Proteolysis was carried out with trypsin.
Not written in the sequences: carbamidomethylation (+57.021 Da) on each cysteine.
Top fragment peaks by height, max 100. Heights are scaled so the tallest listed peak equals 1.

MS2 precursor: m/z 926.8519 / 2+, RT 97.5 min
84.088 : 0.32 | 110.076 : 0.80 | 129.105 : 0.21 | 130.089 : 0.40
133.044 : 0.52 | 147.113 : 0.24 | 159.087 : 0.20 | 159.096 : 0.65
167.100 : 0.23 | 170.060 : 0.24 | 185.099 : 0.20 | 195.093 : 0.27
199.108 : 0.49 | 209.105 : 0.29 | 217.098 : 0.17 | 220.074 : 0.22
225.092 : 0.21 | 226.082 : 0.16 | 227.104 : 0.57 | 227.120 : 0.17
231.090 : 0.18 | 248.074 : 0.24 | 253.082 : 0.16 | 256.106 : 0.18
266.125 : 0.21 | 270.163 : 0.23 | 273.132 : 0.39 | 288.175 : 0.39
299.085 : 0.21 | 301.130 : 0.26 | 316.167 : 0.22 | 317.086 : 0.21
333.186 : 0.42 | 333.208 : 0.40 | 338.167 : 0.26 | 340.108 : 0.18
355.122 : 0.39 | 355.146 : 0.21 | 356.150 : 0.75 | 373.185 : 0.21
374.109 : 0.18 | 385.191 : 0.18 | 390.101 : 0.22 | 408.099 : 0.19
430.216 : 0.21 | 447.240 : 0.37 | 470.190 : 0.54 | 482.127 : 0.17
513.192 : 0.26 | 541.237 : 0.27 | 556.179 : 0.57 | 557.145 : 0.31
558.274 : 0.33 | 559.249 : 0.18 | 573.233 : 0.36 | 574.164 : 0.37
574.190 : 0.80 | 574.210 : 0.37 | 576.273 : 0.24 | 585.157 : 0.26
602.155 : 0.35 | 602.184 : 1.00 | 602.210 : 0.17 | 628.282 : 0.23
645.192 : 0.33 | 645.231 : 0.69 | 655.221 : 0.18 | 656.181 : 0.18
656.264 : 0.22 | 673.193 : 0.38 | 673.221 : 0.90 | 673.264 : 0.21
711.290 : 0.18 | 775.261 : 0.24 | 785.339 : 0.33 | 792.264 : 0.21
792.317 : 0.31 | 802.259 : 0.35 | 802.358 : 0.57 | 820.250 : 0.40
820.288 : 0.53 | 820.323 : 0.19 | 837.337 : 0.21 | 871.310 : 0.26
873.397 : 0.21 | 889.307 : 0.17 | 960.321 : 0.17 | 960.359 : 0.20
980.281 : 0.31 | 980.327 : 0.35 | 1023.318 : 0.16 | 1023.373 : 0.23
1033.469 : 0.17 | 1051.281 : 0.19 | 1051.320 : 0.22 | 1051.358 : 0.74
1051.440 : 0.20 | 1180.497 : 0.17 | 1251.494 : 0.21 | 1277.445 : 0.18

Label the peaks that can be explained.
y1 at 147.113; y2 at 333.186; y3 at 447.240; y4 at 576.273; y6 at 802.358; y7 at 873.397; y9 at 1180.497; b2 at 248.074; b3 at 408.099; b5 at 602.184; b6 at 673.221; b7 at 820.288; b8 at 980.327; b9 at 1051.358; b11 at 1277.445; y1-NH3 at 130.089; y2-NH3 at 316.167; y3-NH3 at 430.216; y4-H2O at 558.274; y4-NH3 at 559.249; y6-NH3 at 785.339; a1 at 133.044; a2 at 220.074; a5 at 574.190; GHA internal at 266.125; PEEN internal at 470.190; PEENW internal at 656.264

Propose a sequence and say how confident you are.
CSCGHAFCAPEENWK
Estimated confidence: almost certain

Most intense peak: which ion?
The signal at m/z 602.184 is annotated b5: the first 5 residues (CSCGH), charge 1+.

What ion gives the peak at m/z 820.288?
The peak at m/z 820.288 is assigned to b7, which represents the first 7 residues (CSCGHAF), charge 1+.

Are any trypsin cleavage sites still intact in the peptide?
None.

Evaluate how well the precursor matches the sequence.
The calculated m/z is 926.8636, so the error is -12.7 ppm.